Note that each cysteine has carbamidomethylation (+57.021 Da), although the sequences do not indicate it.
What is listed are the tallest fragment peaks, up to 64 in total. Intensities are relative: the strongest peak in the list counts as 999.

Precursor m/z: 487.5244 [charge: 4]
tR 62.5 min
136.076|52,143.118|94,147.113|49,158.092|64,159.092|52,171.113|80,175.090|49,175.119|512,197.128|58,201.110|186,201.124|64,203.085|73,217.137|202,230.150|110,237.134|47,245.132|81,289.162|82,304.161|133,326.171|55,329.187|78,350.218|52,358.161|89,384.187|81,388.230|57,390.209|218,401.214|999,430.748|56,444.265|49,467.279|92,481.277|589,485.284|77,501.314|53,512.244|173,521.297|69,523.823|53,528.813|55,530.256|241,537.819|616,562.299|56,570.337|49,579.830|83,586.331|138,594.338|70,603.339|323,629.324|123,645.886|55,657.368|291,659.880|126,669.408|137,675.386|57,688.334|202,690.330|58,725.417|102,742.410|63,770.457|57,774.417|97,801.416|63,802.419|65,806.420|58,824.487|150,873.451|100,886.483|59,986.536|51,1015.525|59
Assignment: VATKPLDVHLMIVEPER - firm
Chemical formula: C87H147N23O25S | Calculated mass: 1946.0659 Da | Backbone bonds with an ion: 12 of 16 | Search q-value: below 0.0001 | Neutral mass: 1946.068 Da | Residues the ladder does not order: V1-A2, T3-K4, P5-D7
Peak annotations: y1 at 175.119, y2 at 304.161, y3 at 401.214, y3²⁺ at 201.110, y4 at 530.256, y5 at 629.324, y6 at 742.410, y7 at 873.451, y8 at 986.536, y9²⁺ at 562.299, y13²⁺ at 774.417, b2 at 171.113, b7 at 725.417, b8 at 824.487, b9²⁺ at 481.277, b10²⁺ at 537.819, b11²⁺ at 603.339, b12²⁺ at 659.880, y1-NH3 at 158.092, y3-NH3 at 384.187, y4-H2O at 512.244, b10-H2O²⁺ at 528.813, b11-H2O²⁺ at 594.338, a2 at 143.118, int. LM-CO at 217.137, int. TK at 230.150, int. VH at 237.134, int. LM at 245.132, int. PLD at 326.171, int. VHL at 350.218, int. PLDVHL at 675.386

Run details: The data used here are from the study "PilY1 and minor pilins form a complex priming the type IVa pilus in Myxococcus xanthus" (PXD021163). Origin (species): Myxococcus xanthus DK 1622. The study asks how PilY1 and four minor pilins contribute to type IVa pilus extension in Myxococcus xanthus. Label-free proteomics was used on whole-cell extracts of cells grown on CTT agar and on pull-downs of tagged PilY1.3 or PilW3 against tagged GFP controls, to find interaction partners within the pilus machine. Conditions of this sample: strain: DK1622 derivative. Proteins were cut into peptides with trypsin. Acquisition was done on Q Exactive.